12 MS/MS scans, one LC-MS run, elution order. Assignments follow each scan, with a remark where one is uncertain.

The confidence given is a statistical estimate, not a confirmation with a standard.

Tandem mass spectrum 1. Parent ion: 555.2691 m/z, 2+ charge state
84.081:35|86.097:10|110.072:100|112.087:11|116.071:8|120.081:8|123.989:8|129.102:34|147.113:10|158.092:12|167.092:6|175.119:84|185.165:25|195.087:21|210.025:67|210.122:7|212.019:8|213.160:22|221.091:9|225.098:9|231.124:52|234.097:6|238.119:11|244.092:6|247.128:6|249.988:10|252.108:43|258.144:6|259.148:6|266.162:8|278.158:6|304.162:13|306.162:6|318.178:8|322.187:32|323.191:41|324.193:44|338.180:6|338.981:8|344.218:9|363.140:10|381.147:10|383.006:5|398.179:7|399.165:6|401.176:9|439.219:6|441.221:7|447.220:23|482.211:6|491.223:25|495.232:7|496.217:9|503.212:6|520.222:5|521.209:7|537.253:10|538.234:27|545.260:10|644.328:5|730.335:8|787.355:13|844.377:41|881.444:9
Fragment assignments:
mz,ion
175.12,y1+ +R
304.16,y2+ +E
447.22,y3+ +E(+14.02)
730.34,y6+ +PAD
787.36,y7+ +G
844.38,y8+ +G
491.22,y9++ +H
266.16,b2+ +KH
158.09,y1-NH3+
252.11,int HGG
84.08,K-NH3 immonium
110.07,H immonium
112.09,R-NH3 immonium
Leading candidate: KHGGPADE(+14.02)ER
Assignment confidence: favoured, 65%
Alternatives: KHGGPADEE(+14.02)R (outside chance, 25%)
Protein: Superoxide dismutase [Cu-Zn] (Sod1, P08228)
Protein positions: 71-80
Protein's organism: Mus musculus
Measured neutral mass: 1108.524 Da

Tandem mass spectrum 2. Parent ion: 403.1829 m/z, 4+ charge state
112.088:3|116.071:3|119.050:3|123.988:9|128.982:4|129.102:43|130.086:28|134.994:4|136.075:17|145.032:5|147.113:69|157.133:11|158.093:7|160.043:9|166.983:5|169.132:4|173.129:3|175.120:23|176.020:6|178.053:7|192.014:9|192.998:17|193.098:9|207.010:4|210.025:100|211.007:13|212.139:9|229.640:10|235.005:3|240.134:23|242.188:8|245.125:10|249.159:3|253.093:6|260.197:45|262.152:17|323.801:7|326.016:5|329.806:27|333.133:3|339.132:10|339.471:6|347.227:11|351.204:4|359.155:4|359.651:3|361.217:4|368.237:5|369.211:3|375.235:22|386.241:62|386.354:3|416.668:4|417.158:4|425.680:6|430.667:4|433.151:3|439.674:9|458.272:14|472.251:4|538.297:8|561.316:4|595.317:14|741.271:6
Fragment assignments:
mz,ion
175.12,y1+ +R
262.15,y2+ +S
375.24,y3+ +I
538.30,y4+ +Y
595.32,y5+ +G
439.67,b7++
339.13,b8+++ +H
158.09,y1-NH3+
245.13,y2-NH3+
430.67,b7-H2O++
112.09,R-NH3 immonium
136.08,Y immonium
Leading candidate: HN(-17.03)ERQDDHGYISR
Assignment confidence: uncertain, 45%
Alternatives: HNERQ(-17.03)DDHGYISR (outside chance, 25%)
Measured neutral mass: 1608.702 Da

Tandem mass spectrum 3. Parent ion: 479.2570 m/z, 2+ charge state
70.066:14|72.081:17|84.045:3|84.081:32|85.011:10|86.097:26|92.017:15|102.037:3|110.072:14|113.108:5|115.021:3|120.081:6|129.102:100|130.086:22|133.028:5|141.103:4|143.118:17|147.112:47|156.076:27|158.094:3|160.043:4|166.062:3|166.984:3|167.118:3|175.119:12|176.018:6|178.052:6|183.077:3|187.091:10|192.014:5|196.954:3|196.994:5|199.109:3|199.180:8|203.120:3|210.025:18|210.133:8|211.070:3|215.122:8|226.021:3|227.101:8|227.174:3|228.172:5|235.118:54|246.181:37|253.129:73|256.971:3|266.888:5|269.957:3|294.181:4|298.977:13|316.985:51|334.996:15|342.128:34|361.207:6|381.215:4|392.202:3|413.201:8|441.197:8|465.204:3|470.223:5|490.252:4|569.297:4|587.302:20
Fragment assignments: -
Leading candidate: unidentified
Measured neutral mass: 956.499 Da

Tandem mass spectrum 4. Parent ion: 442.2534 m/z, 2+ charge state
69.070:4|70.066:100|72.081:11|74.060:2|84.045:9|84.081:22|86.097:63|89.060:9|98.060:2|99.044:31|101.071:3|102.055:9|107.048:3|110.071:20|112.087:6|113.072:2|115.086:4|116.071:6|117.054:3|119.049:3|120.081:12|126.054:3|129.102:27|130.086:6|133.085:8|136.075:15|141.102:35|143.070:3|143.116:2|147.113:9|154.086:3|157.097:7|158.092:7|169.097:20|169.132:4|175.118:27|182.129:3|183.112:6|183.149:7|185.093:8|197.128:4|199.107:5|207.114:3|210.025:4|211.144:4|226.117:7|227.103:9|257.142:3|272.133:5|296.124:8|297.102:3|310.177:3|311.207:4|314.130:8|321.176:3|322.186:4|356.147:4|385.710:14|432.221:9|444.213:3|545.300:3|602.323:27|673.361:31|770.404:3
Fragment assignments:
mz,ion
175.12,y1+ +R
432.22,y3+ +E(+14.02)N
545.30,y4+ +L
602.32,y5+ +G
673.36,y6+ +A
385.71,y7++ +P
211.14,b2+ +IP
158.09,y1-NH3+
272.13,y2-NH3+
183.15,a2+
141.10,int PA-CO
169.10,int PA
226.12,int PAG
70.07,P immonium
86.10,L/I immonium
112.09,R-NH3 immonium
Leading candidate: IPAGLE(+14.02)NR
Assignment confidence: probable, 90%
Bond coverage: 6 of 7
Protein: D-dopachrome decarboxylase (Ddt, O35215)
Protein positions: 15-22
Protein's organism: Mus musculus
Measured neutral mass: 882.492 Da

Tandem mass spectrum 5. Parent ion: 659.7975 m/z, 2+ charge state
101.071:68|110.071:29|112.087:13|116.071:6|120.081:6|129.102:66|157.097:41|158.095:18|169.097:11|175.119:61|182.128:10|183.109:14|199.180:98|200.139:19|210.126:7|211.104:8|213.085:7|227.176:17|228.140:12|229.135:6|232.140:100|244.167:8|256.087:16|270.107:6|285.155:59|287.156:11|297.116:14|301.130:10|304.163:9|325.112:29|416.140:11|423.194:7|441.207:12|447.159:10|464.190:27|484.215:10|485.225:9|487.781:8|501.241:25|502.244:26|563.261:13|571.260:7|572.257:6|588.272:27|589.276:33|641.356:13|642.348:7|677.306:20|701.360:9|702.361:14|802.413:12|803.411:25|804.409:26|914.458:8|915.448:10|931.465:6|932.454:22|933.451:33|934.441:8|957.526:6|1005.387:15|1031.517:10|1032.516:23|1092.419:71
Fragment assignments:
mz,ion
175.12,y1+ +R
304.16,y2+ +E
464.19,y3+ +C(+57.02)
563.26,y4+ +V
677.31,y5+ +N
1005.39,y8+ +D(-18.01)C(+57.02)A
1092.42,y9+ +S
227.18,b2+ +LL
571.26,b5+ +SD(-18.01)C(+57.02)
158.10,y1-NH3+
447.16,y3-NH3+
199.18,a2+
285.16,int ANV
112.09,R-NH3 immonium
Leading candidate: LLSD(-18.01)C(+57.02)ANVC(+57.02)ER
Assignment confidence: probable, 85%
Bond coverage: 8 of 10
Protein: Beta-crystallin A2 (Cryba2, Q9JJV1)
Protein positions: 29-39
Protein's organism: Mus musculus
Measured neutral mass: 1317.580 Da

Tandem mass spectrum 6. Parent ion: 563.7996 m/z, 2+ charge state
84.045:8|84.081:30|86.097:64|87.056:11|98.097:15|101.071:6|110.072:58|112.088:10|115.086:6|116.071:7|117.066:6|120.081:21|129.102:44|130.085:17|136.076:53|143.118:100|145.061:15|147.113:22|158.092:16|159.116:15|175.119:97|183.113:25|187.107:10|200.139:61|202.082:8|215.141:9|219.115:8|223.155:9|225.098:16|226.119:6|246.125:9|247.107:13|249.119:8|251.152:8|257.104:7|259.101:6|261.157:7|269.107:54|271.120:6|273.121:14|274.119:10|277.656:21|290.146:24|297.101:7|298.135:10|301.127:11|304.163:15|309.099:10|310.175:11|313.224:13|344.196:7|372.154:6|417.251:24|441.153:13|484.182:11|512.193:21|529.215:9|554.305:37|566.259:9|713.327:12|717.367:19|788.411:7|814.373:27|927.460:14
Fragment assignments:
mz,ion
175.12,y1+ +R
290.15,y2+ +D
566.26,y4+ +FE
713.33,y5+ +F
814.37,y6+ +T
927.46,y7+ +I
200.14,b2+ +GK(+14.02)
313.22,b3+ +I
158.09,y1-NH3+
273.12,y2-NH3+
183.11,b2-NH3+
84.05,E-H2O immonium
86.10,L/I immonium
112.09,R-NH3 immonium
120.08,F immonium
Leading candidate: GK(+14.02)ITFFEDR
Assignment confidence: probable, 90%
Bond coverage: 6 of 8
Measured neutral mass: 1125.585 Da

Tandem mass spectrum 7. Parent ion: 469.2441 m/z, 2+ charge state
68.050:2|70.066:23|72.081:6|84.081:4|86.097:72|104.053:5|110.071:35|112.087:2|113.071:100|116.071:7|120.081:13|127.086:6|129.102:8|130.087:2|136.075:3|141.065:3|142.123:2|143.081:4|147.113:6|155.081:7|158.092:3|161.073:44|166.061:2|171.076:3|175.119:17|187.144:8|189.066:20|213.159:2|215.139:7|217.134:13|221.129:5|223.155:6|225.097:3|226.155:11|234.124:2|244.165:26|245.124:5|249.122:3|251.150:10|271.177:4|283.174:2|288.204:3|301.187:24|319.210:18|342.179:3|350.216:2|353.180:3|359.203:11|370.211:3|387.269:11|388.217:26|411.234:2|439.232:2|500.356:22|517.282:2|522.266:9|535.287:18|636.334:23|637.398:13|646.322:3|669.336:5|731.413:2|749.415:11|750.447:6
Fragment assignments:
mz,ion
147.11,y1+ +K
244.17,y2+ +P
301.19,y3+ +G
388.22,y4+ +S
535.29,y5+ +F
636.33,y6+ +T
749.42,y7+ +L
189.07,b2+ +GM
129.10,y1-H2O+
130.09,y1-NH3+
226.16,y2-H2O+
283.17,y3-H2O+
370.21,y4-H2O+
731.41,y7-H2O+
161.07,a2+
127.09,int GP-CO
155.08,int GP
187.14,int LT-CO
215.14,int LT
221.13,int TF-CO
249.12,int TF
70.07,P immonium
84.08,K-NH3 immonium
86.10,L/I immonium
104.05,M immonium
120.08,F immonium
Leading candidate: GMLTFSGPK
Assignment confidence: secure, 99%
Bond coverage: 7 of 8
Protein: Alpha-crystallin A chain (Cryaa, P24622)
Protein positions: 160-168
Protein's organism: Mus musculus
Measured neutral mass: 936.474 Da

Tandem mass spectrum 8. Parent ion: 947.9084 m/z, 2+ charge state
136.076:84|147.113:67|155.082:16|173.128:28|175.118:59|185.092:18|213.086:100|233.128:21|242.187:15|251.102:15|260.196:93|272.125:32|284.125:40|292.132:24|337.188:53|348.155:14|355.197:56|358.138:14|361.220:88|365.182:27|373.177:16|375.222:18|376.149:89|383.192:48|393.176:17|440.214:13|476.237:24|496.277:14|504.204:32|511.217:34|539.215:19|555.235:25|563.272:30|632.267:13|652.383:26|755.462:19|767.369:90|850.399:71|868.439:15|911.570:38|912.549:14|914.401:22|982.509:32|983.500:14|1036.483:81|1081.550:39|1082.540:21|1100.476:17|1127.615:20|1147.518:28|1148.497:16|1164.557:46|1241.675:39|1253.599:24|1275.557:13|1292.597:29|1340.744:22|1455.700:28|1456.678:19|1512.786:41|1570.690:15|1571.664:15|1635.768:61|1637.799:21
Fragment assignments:
mz,ion
175.12,y1+ +R
361.22,y3+ +SV
563.27,y5+ +SD
767.37,y7+ +GF
914.40,y8+ +M(+15.99)
1100.48,y9+ +W
376.15,b3+ +YPD
539.22,b4+ +Y
850.40,y8-CH4SO+
1036.48,y9-CH4SO+
1292.60,y11-CH4SO+
1570.69,y13-CH4SO+
358.14,b3-H2O+
233.13,a2+
348.16,a3+
511.22,a4+
504.20,int PDYQ
632.27,int PDYQQ
136.08,Y immonium
Leading candidate: YPDYQQWM(+15.99)GFSDSVR
Assignment confidence: secure, 99%
Bond coverage: 8 of 14
Measured neutral mass: 1893.802 Da

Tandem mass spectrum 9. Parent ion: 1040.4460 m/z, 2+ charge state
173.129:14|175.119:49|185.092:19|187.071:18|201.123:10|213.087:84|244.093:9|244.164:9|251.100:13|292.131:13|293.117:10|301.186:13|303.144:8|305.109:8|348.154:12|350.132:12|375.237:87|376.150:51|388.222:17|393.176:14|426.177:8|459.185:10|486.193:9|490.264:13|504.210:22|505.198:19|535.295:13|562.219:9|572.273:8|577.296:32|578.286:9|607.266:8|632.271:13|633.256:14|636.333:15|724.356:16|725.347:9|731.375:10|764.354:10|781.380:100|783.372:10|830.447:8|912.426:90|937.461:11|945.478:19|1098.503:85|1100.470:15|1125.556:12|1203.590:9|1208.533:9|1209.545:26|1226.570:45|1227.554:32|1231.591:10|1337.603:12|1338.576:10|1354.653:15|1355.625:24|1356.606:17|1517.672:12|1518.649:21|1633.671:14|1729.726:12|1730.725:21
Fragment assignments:
mz,ion
175.12,y1+ +R
375.24,y3+ +SI
490.26,y4+ +D
577.30,y5+ +S
724.36,y6+ +F
781.38,y7+ +G
912.43,y8+ +M
1098.50,y9+ +W
1226.57,y10+ +Q
1355.63,y11+ +Q(+0.98)
1518.65,y12+ +Y
1633.67,y13+ +D
1730.73,y14+ +P
187.07,b2+ +GE
350.13,b3+ +Y
562.22,b5+ +PD
764.35,y7-NH3+
1208.53,y10-H2O+
1209.55,y10-NH3+
1337.60,y11-H2O+
1338.58,y11-NH3+
173.13,int SI-CO
185.09,int PD-CO
201.12,int SI
213.09,int PD
292.13,int GFS
376.15,int YPD
633.26,int PDYQ(+0.98)Q
Leading candidate: GEYPDYQ(+0.98)QWMGFSDSIR
Assignment confidence: probable, 85%
Alternatives: GEYPDYQQ(+0.98)WMGFSDSIR (outside chance, 10%)
Bond coverage: 14 of 16
Measured neutral mass: 2078.877 Da

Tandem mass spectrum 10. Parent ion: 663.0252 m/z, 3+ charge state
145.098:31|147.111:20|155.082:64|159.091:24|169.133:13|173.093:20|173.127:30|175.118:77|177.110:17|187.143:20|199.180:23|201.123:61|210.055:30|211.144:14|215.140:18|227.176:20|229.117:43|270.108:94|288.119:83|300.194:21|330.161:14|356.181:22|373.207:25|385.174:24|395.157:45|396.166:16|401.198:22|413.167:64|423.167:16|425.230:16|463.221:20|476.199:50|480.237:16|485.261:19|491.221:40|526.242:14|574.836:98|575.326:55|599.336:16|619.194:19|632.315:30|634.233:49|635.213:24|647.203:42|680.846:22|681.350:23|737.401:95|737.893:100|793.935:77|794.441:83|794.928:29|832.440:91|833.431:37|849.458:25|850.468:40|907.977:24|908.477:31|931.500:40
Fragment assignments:
mz,ion
175.12,y1+ +R
849.46,y7+
425.23,y7++
574.84,y10++ +SLV
680.85,y12++ +D(-18.01)D
737.40,y13++ +L
793.94,y14++ +L
850.47,y15++ +L
907.98,y16++ +D
173.09,b2+ +AT
288.12,b3+ +D
401.20,b4+ +L
485.26,y4-NH3+
632.32,y5-NH3+
373.21,y6-NH3++
832.44,y7-NH3+
931.50,y8-NH3+
155.08,b2-H2O+
270.11,b3-H2O+
145.10,a2+
173.13,int SL-CO
199.18,int LL-CO
201.12,int SL
227.18,int LL
229.12,int DL
330.16,int TDL
413.17,int LD(-18.01)DS
681.35,y12++ iso1
794.44,y14++ iso1
908.48,y16++ iso1
Leading candidate: ATDLLLD(-18.01)DSLVSLFGNRR
Assignment confidence: outside chance, 20%
Alternatives: ATDLLLDD(-18.01)SLVSLFGNRR (outside chance, 20%)
Measured neutral mass: 1986.054 Da

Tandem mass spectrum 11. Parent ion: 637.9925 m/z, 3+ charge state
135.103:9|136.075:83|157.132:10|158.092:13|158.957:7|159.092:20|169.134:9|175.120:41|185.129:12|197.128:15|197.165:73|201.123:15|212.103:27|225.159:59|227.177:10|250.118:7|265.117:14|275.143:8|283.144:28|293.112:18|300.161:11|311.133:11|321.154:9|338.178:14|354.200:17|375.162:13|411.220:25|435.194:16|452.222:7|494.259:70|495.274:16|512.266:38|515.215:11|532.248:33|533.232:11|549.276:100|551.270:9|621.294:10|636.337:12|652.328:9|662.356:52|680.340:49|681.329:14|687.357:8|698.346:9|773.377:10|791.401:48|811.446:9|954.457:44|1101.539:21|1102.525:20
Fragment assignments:
mz,ion
175.12,y1+ +R
338.18,y2+ +Y
452.22,y3+ +N
549.28,y4+ +P
275.14,y4++
662.36,y5+ +L
791.40,y6+ +E
954.46,y7+ +Y
1101.54,y8+ +F
551.27,y8++
225.16,b2+ +(+26.02)-VV
354.20,b3+ +E
411.22,b4+ +G
512.27,b5+ +T
698.35,b6+ +W
811.45,b7+ +I
158.09,y1-NH3+
321.15,y2-NH3+
435.19,y3-NH3+
532.25,y4-NH3+
773.38,y6-H2O+
494.26,b5-H2O+
680.34,b6-H2O+
197.17,a2+
212.10,int PN
265.12,int YE-CO
293.11,int YE
375.16,int PNY
136.08,Y immonium
159.09,W immonium
Leading candidate: (+26.02)-VVEGTWIFYELPNYR
Assignment confidence: probable, 90%
Bond coverage: 13 of 14
Protein: Gamma-crystallin S (Crygs, O35486)
Protein positions: 132-146
Protein's organism: Mus musculus
Measured neutral mass: 1910.956 Da

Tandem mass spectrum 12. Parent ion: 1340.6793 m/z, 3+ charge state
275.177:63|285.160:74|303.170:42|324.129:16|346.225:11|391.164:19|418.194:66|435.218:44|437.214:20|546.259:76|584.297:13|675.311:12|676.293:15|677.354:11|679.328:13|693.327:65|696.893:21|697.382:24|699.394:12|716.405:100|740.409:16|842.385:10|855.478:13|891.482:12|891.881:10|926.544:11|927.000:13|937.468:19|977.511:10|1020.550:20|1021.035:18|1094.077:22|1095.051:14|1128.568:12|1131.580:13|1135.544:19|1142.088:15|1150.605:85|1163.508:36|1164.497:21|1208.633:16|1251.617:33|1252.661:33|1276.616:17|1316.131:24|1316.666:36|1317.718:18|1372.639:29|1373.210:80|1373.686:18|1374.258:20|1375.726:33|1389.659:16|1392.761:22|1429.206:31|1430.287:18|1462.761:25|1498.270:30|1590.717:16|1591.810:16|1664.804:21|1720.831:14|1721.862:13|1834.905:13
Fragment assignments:
mz,ion
716.41,y6+
1392.76,y11+
696.89,y11++
740.41,y12++ +S
1020.55,y18++
1094.08,y19++ +F
1150.61,y20++ +L
303.17,b2+ +(+42.01)-LF
418.19,b3+ +D
546.26,b4+ +Q
693.33,b5+ +F
1163.51,b9+
1276.62,b10+ +L
1389.66,b11+ +L
699.39,y6-NH3+
855.48,y7-NH3+
1375.73,y11-NH3+
1462.76,y12-NH3+
285.16,b2-H2O+
675.31,b5-H2O+
676.29,b5-NH3+
1372.64,b11-NH3+
275.18,a2+
324.13,int GEH
437.21,int GEHL
Leading candidate: (+42.01)-LFDQFFGEHLLESDLFSTATSLSPFYLRPPSFLR
Assignment confidence: uncertain, 40%
Measured neutral mass: 4019.016 Da

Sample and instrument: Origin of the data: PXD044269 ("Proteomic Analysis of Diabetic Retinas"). The sample analysed here came from Mus musculus. Protein digestion was performed with trypsin. Precursors were fragmented using HCD; instrument: LTQ Orbitrap Velos.